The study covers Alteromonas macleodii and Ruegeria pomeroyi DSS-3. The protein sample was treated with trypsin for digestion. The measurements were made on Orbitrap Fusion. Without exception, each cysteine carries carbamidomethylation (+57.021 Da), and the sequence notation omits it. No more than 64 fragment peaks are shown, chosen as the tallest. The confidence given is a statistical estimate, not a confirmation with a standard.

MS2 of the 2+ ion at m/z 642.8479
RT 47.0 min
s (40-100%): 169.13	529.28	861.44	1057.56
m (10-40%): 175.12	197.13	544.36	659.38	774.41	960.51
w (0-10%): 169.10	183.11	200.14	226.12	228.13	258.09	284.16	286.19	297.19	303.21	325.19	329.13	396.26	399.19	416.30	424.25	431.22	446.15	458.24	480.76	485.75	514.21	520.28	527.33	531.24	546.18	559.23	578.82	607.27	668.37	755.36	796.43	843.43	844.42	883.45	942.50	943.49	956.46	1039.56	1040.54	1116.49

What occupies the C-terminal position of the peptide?
That is arginine (R).

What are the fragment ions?
175.12	y1
303.21	y2
416.30	y3
544.36	y4
659.38	y5
774.41	y6
861.44	y7
431.22	y7(2+)
960.51	y8
480.76	y8(2+)
1057.56	y9
529.28	y9(2+)
578.82	y10(2+)
228.13	b3
325.19	b4
424.25	b5
286.19	y2-NH3
527.33	y4-NH3
843.43	y7-H2O
844.42	y7-NH3
942.50	y8-H2O
943.49	y8-NH3
1039.56	y9-H2O
1040.54	y9-NH3
520.28	y9-H2O(2+)
200.14	a3
297.19	a4
396.26	a5
169.13	internal VP-CO
197.13	internal VP
284.16	internal PVS
399.19	internal PVSD
446.15	internal SDDQ
514.21	internal PVSDD

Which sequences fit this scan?
AGVPVSDDQIKR [99%]
Apparently also in the isolation window: APCCQPLPGER (2+), giving b2 169.10, b3 329.13, y4 458.24, y6 668.37, y7 796.43, y8 956.46, y9 1116.49